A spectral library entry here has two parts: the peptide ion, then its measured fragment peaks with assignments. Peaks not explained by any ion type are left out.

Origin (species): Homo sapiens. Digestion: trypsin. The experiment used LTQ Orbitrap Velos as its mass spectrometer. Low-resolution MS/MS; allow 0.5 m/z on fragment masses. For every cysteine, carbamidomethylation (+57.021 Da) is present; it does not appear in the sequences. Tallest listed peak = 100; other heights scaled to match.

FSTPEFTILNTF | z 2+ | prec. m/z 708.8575
476.27=12 y4-H2O
494.23=18 y4
562.17=7 b5
607.35=20 y5
608.28=9 y5 13C
690.43=66 y6-H2O
691.33=100 b6-H2O or y6-NH3
700.01=56 precursor-H2O(2+)
792.42=7 b7-H2O
810.48=10 b7
855.62=7 y7
905.48=7 b8-H2O
923.47=20 b8
924.51=5 b8 13C
1036.52=9 b9
1037.59=4 b9 13C
1081.62=8 y9
1082.61=4 y9 13C
1150.67=4 b10
Match probability: 99%